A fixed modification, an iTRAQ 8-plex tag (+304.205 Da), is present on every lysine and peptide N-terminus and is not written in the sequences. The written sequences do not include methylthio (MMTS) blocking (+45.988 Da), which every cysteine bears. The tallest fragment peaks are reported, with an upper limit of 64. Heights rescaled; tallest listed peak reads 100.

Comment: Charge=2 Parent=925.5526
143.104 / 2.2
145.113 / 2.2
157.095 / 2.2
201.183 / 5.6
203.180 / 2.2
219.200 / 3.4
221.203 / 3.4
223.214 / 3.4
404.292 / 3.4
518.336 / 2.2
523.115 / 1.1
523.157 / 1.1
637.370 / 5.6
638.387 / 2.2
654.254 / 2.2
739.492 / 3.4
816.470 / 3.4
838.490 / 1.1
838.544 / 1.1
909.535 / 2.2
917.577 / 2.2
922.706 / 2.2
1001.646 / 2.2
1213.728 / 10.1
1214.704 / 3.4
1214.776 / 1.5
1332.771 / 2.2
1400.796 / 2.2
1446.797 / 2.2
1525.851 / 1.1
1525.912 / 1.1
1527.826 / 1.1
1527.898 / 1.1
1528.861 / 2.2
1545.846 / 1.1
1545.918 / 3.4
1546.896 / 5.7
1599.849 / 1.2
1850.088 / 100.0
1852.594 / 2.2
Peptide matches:
#1 VNTLIRPDGEK (probable)
Precursor mass error: +1.3 ppm
Explained intensity: 62%
Cleavages seen: 4 of 10
Measured neutral mass: 1849.091 Da
Marked peaks:
637.370,y3
1001.646,b6
1213.728,b8
1214.704,y8-NH3
1332.771,y9
1446.797,y10
1850.088,prec

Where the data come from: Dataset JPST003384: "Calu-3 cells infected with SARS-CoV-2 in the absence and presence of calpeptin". Source species: Homo sapiens. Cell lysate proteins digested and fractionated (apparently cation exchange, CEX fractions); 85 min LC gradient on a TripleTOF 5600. Conditions of this sample: strain: Calu-3; material: cells. Cleavage enzyme: trypsin. The mass spectrometer was TripleTOF 5600.